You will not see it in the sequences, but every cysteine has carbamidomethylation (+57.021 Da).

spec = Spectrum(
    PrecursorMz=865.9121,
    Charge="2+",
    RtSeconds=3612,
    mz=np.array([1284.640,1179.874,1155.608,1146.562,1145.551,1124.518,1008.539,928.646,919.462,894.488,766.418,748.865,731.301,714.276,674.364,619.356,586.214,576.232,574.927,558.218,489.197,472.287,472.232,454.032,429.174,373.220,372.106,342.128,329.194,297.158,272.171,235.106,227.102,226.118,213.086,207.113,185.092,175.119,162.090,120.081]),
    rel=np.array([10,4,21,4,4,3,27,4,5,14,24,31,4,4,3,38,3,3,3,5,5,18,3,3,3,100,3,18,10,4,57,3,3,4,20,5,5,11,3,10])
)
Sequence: FSPDEFNQFFVTPR
Conf.: 99%
Could also be: n/a
PTMs: none
Chemical formula: C82H111N19O23
Calculated monoisotopic mass: 1729.8100 Da
Precursor error: -0.2 ppm
Share of listed intensity explained: 86%
Source protein: Ubiquitin carboxyl-terminal hydrolase 10 (USP10, Q14694)
Residues: 13-26
Observed mass: 1729.810 Da
Fragment assignments: 175.119 (y(1)+) | 272.171 (y(2)+) | 373.220 (y(3)+) | 472.287 (y(4)+) | 619.356 (y(5)+) | 766.418 (y(6)+) | 894.488 (y(7)+) | 1008.539 (y(8)+) | 1155.608 (y(9)+) | 1284.640 (y(10)+) | 748.865 (y(12)++) | 235.106 (b(2)+) | 576.232 (b(5)+) | 429.174 (b(4)-H2O+) | 558.218 (b(5)-H2O+) | 207.113 (a(2)+) | 185.092 (internal SP) | 213.086 (internal PD) | 342.128 (internal PDE) | 489.197 (internal PDEF) | 731.301 (internal PDEFNQ) | 120.081 (immonium F)

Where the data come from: Material from Homo sapiens was analysed. Method used for fragmentation: HCD.